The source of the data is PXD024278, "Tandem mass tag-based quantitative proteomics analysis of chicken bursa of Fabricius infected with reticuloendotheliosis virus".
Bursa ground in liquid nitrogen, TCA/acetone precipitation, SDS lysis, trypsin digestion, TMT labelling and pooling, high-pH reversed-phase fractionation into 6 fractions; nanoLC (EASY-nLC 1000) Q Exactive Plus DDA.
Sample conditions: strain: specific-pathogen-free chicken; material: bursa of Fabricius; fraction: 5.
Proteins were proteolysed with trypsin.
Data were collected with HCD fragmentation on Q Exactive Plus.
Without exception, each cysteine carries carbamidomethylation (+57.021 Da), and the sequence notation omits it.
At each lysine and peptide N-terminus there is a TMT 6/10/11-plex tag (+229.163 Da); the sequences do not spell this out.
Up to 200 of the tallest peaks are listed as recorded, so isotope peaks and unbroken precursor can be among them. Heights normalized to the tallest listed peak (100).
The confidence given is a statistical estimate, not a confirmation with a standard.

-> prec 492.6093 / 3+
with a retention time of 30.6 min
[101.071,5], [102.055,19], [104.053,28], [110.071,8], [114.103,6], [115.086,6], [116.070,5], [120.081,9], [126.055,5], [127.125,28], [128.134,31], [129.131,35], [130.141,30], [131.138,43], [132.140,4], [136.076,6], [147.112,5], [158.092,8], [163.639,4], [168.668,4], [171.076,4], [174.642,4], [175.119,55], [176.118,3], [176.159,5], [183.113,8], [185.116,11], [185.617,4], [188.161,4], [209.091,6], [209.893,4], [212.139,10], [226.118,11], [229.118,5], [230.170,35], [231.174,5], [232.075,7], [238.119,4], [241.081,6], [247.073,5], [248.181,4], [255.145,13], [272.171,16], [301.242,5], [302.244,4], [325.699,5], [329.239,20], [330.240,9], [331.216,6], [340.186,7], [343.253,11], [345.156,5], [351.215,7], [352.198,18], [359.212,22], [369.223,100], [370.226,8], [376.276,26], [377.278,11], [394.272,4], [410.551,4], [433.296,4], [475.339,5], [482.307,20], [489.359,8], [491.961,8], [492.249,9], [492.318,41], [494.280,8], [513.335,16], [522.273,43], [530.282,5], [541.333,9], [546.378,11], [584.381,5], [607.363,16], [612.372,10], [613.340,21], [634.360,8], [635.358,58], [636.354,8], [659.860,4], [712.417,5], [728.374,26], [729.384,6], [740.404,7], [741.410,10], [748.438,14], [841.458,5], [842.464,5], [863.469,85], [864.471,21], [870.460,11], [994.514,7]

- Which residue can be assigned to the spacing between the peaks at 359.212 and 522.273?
  Spacing 163.061 -> tyrosine (Y), residue mass 163.063.

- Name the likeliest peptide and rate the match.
  EYLLDMIPPR
Certainty: confident

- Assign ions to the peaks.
  y_1	175.119
y_2	272.171
y_3	369.223
y_3++	185.116
y_4	482.307
y_6	728.374
y_7	841.458
b_1	359.212
b_2	522.273
b_3	635.358
b_4	748.438
b_5	863.469
b_6	994.514
y_1-NH3	158.092
y_2-NH3	255.145
y_3-H2O	351.215
y_3-NH3	352.198
a_1	331.216
a_2	494.280
a_3	607.363
int LD	229.118
int DM	247.073
imm E	102.055
imm M	104.053
imm Y	136.076
whole tag	230.170
tag reporter	127.125
tag reporter	128.134
tag reporter	129.131
tag reporter	130.141
tag reporter	131.138
tag reporter isotope	132.140
y_3++ isotope	185.617
whole tag isotope	231.174
y_3 isotope	370.226
y_7 isotope	842.464
b_5 isotope	864.471

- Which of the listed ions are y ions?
  y1, y2, y3, y4, y6 and y7.

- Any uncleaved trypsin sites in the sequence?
  There are none.